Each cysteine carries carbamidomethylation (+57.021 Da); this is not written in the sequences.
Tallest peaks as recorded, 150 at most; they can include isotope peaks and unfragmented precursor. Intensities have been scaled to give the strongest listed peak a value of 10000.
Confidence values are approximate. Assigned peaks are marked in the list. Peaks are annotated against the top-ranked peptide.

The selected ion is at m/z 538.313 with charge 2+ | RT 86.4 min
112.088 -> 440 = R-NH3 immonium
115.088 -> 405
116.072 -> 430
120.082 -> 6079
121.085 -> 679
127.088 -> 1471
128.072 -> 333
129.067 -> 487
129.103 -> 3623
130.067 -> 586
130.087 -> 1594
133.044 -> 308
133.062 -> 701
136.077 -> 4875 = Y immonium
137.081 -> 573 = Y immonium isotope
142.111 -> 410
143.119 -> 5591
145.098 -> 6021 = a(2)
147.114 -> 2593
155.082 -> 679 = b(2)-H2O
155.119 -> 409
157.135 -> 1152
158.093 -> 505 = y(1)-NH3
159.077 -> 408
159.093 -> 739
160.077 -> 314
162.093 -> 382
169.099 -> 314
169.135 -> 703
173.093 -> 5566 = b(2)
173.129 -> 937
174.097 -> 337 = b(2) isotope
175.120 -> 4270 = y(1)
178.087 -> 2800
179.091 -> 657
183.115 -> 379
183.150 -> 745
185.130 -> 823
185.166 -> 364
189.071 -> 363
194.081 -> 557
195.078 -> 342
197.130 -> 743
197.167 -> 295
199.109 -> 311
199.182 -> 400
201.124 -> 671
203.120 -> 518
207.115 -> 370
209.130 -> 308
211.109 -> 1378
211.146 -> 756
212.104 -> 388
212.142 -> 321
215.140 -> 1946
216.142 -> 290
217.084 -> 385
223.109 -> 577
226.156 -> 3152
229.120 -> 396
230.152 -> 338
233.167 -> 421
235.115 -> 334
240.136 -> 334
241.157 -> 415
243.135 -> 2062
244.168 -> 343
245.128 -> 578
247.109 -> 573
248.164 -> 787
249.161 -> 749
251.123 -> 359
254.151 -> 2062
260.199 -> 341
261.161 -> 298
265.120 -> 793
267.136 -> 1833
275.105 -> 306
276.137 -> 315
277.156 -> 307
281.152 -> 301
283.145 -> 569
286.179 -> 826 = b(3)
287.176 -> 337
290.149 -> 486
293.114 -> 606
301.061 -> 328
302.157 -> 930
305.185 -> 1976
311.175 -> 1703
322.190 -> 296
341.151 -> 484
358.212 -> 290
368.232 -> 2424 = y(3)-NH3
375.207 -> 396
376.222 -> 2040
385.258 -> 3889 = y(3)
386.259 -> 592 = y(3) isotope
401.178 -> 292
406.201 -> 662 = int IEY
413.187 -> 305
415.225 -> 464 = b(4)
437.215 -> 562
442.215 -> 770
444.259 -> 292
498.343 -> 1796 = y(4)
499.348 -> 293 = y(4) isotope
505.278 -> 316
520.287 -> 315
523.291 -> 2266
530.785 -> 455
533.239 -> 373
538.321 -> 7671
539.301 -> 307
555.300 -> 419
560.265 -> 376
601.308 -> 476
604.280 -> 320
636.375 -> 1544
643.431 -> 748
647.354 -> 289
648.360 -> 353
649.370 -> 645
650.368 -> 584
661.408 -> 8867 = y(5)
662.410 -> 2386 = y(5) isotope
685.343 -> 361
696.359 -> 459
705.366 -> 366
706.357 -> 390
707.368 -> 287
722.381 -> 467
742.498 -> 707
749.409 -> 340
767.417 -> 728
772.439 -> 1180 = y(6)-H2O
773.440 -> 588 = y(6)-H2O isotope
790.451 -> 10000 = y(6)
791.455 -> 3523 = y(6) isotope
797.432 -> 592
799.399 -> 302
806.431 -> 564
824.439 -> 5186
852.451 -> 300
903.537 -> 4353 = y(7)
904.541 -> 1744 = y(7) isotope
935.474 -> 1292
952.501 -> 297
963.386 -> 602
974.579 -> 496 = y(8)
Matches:
1. TAIEYIPLR (99%)
Matched intensity: 38%; Cleavages seen: 7 of 8; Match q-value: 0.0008; Protein's organism: Bombyx mori; Measured neutral mass: 1074.611 Da

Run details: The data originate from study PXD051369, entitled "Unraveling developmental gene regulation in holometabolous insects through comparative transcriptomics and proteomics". Sample source (organism): Bombyx mori. Recorded for this sample: material: whole animal; time: egg, freshly laid (white); stage: egg. The peptides result from digestion with trypsin. Measured on Orbitrap Exploris 480 (HCD).